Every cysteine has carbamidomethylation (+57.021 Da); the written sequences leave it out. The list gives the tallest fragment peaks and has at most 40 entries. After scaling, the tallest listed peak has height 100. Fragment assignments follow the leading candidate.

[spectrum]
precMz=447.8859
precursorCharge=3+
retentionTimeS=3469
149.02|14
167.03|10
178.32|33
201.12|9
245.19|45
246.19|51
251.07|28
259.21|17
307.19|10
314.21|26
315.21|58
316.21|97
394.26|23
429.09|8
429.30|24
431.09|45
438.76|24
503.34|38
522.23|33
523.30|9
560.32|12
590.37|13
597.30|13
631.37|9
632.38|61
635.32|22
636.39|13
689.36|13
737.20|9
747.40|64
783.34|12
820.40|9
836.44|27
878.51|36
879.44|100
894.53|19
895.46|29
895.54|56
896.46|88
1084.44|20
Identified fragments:
- c2, 259.21
- c4, 560.32
- c9++, 597.30
- c5, 689.36
- z6, 783.34
- c6, 820.40
- z8, 1084.44
Proposed sequence: LKDWEMHVHF 0.90
Calculated mass: 1340.6336 Da; Matched intensity: 8%; Bonds covered: 5 of 9; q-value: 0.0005; Protein's organism: Homo sapiens; Measured neutral mass: 1340.636 Da; Residues the ladder does not order: L1-K2, D3-W4, H7-H9

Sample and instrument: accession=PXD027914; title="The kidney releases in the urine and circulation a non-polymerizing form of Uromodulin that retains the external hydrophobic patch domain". Sample organism: Homo sapiens. Sample conditions: method: Orbitrap Fusion Lumos, chymotrypsin digest, EThcD. For digestion, chymotrypsin was used. Dissociation method: EThcD.